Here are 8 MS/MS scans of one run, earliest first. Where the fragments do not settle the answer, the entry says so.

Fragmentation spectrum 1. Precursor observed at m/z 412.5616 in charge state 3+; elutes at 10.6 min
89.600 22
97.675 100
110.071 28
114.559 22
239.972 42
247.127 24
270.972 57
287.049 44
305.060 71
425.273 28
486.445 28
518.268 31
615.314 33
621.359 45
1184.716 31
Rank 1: KRAQHPNAGTR
Confidence in the match: 60%
Other possibilities: something unlisted (40%)
Fragment assignments:
| m/z | ion |
|---|---|
| 518.268 | y5+ |
| 615.314 | y6+ |
| 621.359 | b5+ |
| 110.071 | immonium H |

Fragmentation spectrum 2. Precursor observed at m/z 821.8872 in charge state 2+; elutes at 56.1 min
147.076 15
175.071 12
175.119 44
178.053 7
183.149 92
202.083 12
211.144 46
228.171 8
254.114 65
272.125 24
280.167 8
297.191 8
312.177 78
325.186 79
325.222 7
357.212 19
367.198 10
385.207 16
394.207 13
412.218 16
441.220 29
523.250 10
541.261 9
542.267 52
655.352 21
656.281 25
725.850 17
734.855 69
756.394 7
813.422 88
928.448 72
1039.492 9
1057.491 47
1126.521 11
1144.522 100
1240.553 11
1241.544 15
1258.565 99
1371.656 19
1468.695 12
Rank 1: SSPLNSEDGTITEHR
Confidence in the match: 99%
PTMs: none
Formula: C66H107N21O28
Explained intensity: 93%
Protein match: Uncharacterized protein (LtaPh_2501300, A0A640KIQ6)
Position in protein: 307-321
Fragment assignments:
| m/z | ion |
|---|---|
| 175.119 | y1+ |
| 312.177 | y2+ |
| 441.220 | y3+ |
| 542.267 | y4+ |
| 655.352 | y5+ |
| 756.394 | y6+ |
| 813.422 | y7+ |
| 928.448 | y8+ |
| 1057.491 | y9+ |
| 1144.522 | y10+ |
| 1258.565 | y11+ |
| 1371.656 | y12+ |
| 1468.695 | y13+ |
| 734.855 | y13++ |
| 175.071 | b2+ |
| 272.125 | b3+ |
| 385.207 | b4+ |
| 1126.521 | y10-H2O+ |
| 1240.553 | y11-H2O+ |
| 1241.544 | y11-NH3+ |
| 725.850 | y13-H2O++ |
| 254.114 | b3-H2O+ |
| 367.198 | b4-H2O+ |
| 147.076 | a2+ |
| 357.212 | a4+ |
| 183.149 | int(PL-CO) |
| 202.083 | int(NS) |
| 211.144 | int(PL) |
| 325.186 | int(PLN) |
| 412.218 | int(SPLN) |
| 541.261 | int(PLNSE) |

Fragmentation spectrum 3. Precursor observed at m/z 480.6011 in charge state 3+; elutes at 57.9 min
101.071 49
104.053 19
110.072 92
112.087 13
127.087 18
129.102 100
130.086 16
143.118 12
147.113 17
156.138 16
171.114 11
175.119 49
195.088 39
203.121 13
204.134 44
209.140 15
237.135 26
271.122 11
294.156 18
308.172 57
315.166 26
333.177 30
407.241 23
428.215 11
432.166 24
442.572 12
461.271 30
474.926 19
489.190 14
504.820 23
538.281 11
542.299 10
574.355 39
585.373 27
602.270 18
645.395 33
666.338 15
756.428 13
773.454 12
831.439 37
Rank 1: RC(cam)DGLPRPIVTR
Confidence in the match: 90%
PTMs: carbamidomethylation on C2
Formula: C60H106N22O17S
Explained intensity: 19%
Protein match: Methyltransferase domain-containing protein (LtaPh_3402200, A0A640KX16)
Position in protein: 707-718
Fragment assignments:
| m/z | ion |
|---|---|
| 175.119 | y1+ |
| 585.373 | y5+ |
| 504.820 | y9++ |
| 432.166 | b3+ |
| 489.190 | b4+ |
| 602.270 | b5+ |
| 428.215 | b7++ |
| 474.926 | p-NH3+++ |
| 112.087 | immonium R-NH3 |
Apparently also in the isolation window: LGHVMQQALKEGK, 3+, precursor 480.27. Ions: y1+ 147.113, b2+ 171.114, y2+ 204.134, b3+ 308.172, y3+ 333.177, b4+ 407.241, y4+ 461.271, b5+ 538.281, y5+ 574.355, y6+ 645.395, b6+ 666.338, y7+ 773.454

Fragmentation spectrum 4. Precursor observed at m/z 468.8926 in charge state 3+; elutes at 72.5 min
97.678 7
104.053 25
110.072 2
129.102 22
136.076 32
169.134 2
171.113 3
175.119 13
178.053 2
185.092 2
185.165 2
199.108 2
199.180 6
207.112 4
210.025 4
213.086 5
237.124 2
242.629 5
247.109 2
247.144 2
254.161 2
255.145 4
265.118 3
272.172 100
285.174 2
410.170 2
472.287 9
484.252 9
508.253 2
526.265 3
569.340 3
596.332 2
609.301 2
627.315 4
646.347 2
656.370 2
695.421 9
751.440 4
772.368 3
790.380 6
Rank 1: AYKYTYMPDPR
Confidence in the match: 99%
PTMs: none
Formula: C65H93N15O18S
Explained intensity: 72%
Protein match: Small ribosomal subunit protein mS41 (LtaPh_3306500, A0A640KQY2)
Position in protein: 17-27
Fragment assignments:
| m/z | ion |
|---|---|
| 175.119 | y1+ |
| 272.172 | y2+ |
| 484.252 | y4+ |
| 242.629 | y4++ |
| 526.265 | b4+ |
| 627.315 | b5+ |
| 790.380 | b6+ |
| 254.161 | y2-H2O+ |
| 255.145 | y2-NH3+ |
| 508.253 | b4-H2O+ |
| 609.301 | b5-H2O+ |
| 772.368 | b6-H2O+ |
| 207.112 | a2+ |
| 185.092 | int(PD-CO) |
| 213.086 | int(PD) |
| 237.124 | int(YT-CO) |
| 247.109 | int(YT-H2O) |
| 265.118 | int(YT) |
| 104.053 | immonium M |
| 136.076 | immonium Y |

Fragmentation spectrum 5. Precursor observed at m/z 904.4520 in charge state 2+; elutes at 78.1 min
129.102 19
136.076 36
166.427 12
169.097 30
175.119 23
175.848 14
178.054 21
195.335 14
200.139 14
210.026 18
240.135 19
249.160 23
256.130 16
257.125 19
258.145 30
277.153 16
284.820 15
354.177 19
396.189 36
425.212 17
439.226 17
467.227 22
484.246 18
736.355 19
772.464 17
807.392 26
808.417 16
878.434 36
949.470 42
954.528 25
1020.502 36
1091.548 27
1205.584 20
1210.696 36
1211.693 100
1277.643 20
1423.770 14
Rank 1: YLSPAANAAAAAGSTSASAR
Confidence in the match: 90%
PTMs: none
Formula: C75H122N24O28
Explained intensity: 44%
Protein match: Uncharacterized protein (LtaPh_0606600, A0A640K9Y7)
Position in protein: 1345-1364
Fragment assignments:
| m/z | ion |
|---|---|
| 175.119 | y1+ |
| 736.355 | y8+ |
| 807.392 | y9+ |
| 878.434 | y10+ |
| 949.470 | y11+ |
| 1020.502 | y12+ |
| 1091.548 | y13+ |
| 1205.584 | y14+ |
| 277.153 | b2+ |
| 249.160 | a2+ |
| 240.135 | int(PAA) |
| 256.130 | int(SPA) |
| 257.125 | int(AAN) |
| 354.177 | int(PAAN) |
| 425.212 | int(PAANA) |
| 136.076 | immonium Y |

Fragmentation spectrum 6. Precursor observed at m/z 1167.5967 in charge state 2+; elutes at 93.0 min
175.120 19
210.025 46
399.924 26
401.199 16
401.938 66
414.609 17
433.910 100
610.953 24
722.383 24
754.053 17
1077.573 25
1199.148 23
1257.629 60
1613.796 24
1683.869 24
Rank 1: TVEALHAGGQLPQTPTEMQAVR
Confidence in the match: 60%
Other possibilities: something unlisted (40%)
Fragment assignments:
| m/z | ion |
|---|---|
| 175.120 | y1+ |
| 1257.629 | y11+ |
| 1683.869 | y16+ |
| 401.199 | b4+ |
| 722.383 | b7+ |
| 1077.573 | b11+ |

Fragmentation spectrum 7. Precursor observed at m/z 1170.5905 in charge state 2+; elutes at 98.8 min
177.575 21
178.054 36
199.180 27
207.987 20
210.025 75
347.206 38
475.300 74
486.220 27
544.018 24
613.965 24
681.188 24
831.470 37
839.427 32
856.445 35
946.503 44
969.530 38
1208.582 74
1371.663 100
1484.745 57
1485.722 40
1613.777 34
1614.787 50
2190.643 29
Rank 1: ILENEKEIYFDDLQDKATR
Confidence in the match: 90%
PTMs: none
Formula: C103H162N26O36
Explained intensity: 70%
Protein match: Uncharacterized protein (LtaPh_1912651, A0A640KEC3)
Position in protein: 730-748
Fragment assignments:
| m/z | ion |
|---|---|
| 347.206 | y3+ |
| 475.300 | y4+ |
| 831.470 | y7+ |
| 946.503 | y8+ |
| 1208.582 | y10+ |
| 1371.663 | y11+ |
| 1484.745 | y12+ |
| 1613.777 | y13+ |
| 856.445 | b7+ |
| 969.530 | b8+ |
| 839.427 | b7-NH3+ |
| 199.180 | a2+ |
| 486.220 | int(LENE) |
| 1614.787 | y13+ iso1 |

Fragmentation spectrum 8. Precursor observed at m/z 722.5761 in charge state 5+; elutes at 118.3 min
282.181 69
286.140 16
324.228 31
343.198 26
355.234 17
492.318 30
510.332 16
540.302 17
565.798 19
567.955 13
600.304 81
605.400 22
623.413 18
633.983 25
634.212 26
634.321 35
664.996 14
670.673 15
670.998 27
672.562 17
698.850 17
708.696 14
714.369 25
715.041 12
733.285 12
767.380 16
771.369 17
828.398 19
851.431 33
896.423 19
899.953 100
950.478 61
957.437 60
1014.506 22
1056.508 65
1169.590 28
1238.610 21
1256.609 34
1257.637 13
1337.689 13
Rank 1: LSVPLLSEC(cam)AGEVLIQTPPAHHEVRSPAGASTER
Confidence in the match: 90%
PTMs: carbamidomethylation on C9
Formula: C155H254N46O51S
Explained intensity: 70%
Protein match: Uncharacterized protein (LtaPh_3120300, A0A640KQ07)
Position in protein: 44-77
Fragment assignments:
| m/z | ion |
|---|---|
| 565.798 | y11++ |
| 698.850 | y13++ |
| 767.380 | y14++ |
| 851.431 | y16++ |
| 567.955 | y16+++ |
| 899.953 | y17++ |
| 600.304 | y17+++ |
| 950.478 | y18++ |
| 633.983 | y18+++ |
| 1014.506 | y19++ |
| 714.369 | y20+++ |
| 510.332 | b5+ |
| 623.413 | b6+ |
| 1256.609 | b12+ |
| 771.369 | y8-NH3+ |
| 282.181 | b3-H2O+ |
| 492.318 | b5-H2O+ |
| 605.400 | b6-H2O+ |
| 1238.610 | b12-H2O+ |
| 1337.689 | b13-H2O+ |
| 286.140 | int(GEV) |
| 324.228 | int(PLL) |
| 343.198 | int(IQT) |
| 355.234 | int(LIQ) |
| 540.302 | int(PLLSE) |
| 634.321 | y18+++ iso1 |

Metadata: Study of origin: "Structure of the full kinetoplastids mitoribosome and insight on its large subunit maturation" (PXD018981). The study covers Leishmania tarentolae and Trypanosoma cruzi cruzi. Peptides were generated by digestion with trypsin. Recorded with HCD fragmentation (instrument: Q Exactive).